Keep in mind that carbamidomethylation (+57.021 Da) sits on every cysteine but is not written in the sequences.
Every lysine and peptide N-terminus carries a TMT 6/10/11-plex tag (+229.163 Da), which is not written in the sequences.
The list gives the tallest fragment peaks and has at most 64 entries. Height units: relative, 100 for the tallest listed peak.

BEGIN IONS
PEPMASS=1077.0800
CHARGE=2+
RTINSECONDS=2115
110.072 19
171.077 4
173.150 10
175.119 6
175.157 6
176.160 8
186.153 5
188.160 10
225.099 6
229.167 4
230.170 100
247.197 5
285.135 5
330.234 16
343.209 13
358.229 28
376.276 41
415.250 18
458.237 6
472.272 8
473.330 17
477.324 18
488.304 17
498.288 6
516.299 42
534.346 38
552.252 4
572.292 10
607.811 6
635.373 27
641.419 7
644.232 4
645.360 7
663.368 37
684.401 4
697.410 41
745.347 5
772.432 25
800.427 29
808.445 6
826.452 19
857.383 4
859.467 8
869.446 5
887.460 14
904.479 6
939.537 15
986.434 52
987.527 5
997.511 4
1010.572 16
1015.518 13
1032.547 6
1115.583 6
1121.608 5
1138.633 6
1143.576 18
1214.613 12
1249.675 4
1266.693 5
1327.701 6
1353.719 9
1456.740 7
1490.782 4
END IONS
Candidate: QGTFHSQQALEYGTK
Conf.: near certain, 99%
PTMs: only the fixed ones | Calculated mass: 2152.1319 Da | Cleavages seen: 14 of 14 | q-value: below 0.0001 | Organism: Mus musculus | Precursor neutral mass: 2152.145 Da | Residues whose order the peaks leave open: none
Peak labels:
110.072	immonium H
225.099	int(HS)
230.170	intact tag
285.135	int(FH)
330.234	a1
358.229	b1
376.276	y1
415.250	b2
477.324	y2
488.304	a3
498.288	b3-18
516.299	b3
534.346	y3
572.292	b8^2
607.811	b9^2
635.373	a4
645.360	b4-18
663.368	b4
697.410	y4
772.432	a5
800.427	b5
808.445	y5-18
826.452	y5
859.467	a6
869.446	b6-18
887.460	b6
939.537	y6
987.527	a7
997.511	b7-18
1010.572	y7
1015.518	b7
1115.583	a8
1121.608	y8-17
1138.633	y8
1143.576	b8
1214.613	b9
1249.675	y9-17
1266.693	y9
1327.701	b10
1353.719	y10
1456.740	b11
1490.782	y11

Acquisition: The sample originates from Mus musculus. Conditions of this sample: material: skeletal muscle. The digest was prepared with trypsin. The peptides were measured on Q Exactive HF.